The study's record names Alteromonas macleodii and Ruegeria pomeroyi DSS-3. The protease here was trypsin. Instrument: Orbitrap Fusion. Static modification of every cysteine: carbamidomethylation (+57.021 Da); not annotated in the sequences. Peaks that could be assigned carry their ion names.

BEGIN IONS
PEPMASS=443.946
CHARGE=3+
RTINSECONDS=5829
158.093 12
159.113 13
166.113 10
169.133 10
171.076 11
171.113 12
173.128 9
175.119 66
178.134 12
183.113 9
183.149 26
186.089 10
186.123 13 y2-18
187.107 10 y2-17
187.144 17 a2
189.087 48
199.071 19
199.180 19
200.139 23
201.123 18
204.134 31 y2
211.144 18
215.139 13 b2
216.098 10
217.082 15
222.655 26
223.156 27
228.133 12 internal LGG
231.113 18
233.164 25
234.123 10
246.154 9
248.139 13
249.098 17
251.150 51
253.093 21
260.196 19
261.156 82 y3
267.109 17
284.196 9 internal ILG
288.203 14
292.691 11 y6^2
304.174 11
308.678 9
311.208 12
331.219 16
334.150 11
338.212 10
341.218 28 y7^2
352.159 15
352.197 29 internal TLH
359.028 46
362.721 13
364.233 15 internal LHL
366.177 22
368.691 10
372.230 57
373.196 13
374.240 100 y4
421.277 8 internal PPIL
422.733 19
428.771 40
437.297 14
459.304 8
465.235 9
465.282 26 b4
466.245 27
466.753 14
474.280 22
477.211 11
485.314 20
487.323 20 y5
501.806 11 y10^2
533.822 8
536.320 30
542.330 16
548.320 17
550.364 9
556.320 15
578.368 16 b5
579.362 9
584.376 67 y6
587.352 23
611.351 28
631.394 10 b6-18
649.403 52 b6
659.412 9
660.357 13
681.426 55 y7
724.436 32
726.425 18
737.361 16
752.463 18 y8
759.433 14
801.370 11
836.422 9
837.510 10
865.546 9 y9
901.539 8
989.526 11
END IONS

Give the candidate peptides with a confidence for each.
LTLHLAPPILGGK, 99%

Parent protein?
Pyruvate ferredoxin/flavodoxin oxidoreductase family protein (SPO1873, Q5LS95, Ruegeria pomeroyi), residues 1009 to 1021.

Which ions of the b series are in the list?
b2, b4, b5 and b6.